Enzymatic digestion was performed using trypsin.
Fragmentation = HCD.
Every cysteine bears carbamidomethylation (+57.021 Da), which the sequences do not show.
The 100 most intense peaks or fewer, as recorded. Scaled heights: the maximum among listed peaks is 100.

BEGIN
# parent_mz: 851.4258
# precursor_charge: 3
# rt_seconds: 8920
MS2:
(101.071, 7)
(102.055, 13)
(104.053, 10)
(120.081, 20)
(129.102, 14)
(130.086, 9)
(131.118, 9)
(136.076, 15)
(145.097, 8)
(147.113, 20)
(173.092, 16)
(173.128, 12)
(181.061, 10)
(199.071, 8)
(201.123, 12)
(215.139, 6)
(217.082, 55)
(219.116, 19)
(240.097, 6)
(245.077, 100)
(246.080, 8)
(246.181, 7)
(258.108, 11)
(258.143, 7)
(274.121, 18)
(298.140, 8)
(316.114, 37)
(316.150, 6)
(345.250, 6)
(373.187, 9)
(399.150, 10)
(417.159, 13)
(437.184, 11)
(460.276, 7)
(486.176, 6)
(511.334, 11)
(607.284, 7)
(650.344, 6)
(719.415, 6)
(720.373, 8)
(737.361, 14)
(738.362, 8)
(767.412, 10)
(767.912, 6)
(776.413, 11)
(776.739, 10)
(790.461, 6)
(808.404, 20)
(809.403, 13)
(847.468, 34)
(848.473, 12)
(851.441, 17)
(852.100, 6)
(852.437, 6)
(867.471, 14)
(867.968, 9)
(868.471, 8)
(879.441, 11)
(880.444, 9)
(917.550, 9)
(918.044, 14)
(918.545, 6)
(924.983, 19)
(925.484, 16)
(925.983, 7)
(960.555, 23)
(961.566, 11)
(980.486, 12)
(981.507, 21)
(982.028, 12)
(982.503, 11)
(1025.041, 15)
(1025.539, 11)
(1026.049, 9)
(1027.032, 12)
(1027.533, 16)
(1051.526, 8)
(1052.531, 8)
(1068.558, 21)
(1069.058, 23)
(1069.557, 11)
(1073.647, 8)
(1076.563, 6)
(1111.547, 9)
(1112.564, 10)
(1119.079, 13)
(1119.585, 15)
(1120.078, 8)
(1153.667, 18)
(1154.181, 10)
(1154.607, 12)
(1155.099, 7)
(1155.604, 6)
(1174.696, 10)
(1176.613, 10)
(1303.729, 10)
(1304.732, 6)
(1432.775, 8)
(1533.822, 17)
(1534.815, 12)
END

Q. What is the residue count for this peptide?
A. Residues: 24.

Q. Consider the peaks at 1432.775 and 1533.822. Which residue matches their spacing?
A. The residue matching the gap of 101.047 is threonine (T), residue mass 101.048.

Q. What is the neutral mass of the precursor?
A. 2551.256 Da, the result of (m/z minus 1.00728) times 3.

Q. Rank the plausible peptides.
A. DEATSSLDSITEETILGAMKDVVK [0.99]

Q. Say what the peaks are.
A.
102.055,immonium E
104.053,immonium M
129.102,y1-H2O
130.086,y1-NH3
145.097,internal-AT-CO
147.113,y1
173.092,internal-AT
173.128,y3²⁺
201.123,internal-SL
215.139,internal-IT
217.082,a2
245.077,b2
246.080,b2 M+1
246.181,y2
298.140,internal-SLD-H2O
316.114,b3
316.150,internal-SLD
345.250,y3
373.187,internal-LGAM
399.150,b4-H2O
417.159,b4
460.276,y4
719.415,y6
767.412,y14²⁺
767.912,y14²⁺ M+1
847.468,y8
848.473,y8 M+1
867.471,y16²⁺
867.968,y16²⁺ M+1
868.471,y16²⁺ M+2
924.983,y17²⁺
925.484,y17²⁺ M+1
925.983,y17²⁺ M+2
960.555,y9
961.566,y9 M+1
1025.041,y19²⁺
1025.539,y19²⁺ M+1
1026.049,y19²⁺ M+2
1068.558,y20²⁺
1069.058,y20²⁺ M+1
1069.557,y20²⁺ M+2
1073.647,y10
1119.079,y21²⁺
1119.585,y21²⁺ M+1
1120.078,y21²⁺ M+2
1154.607,y22²⁺
1155.099,y22²⁺ M+1
1155.604,y22²⁺ M+2
1174.696,y11
1303.729,y12
1304.732,y12 M+1
1432.775,y13
1533.822,y14
1534.815,y14 M+1

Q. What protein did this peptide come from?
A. Iron-sulfur clusters transporter ABCB7, mitochondrial (ABCB7, O75027), residues 633 to 656.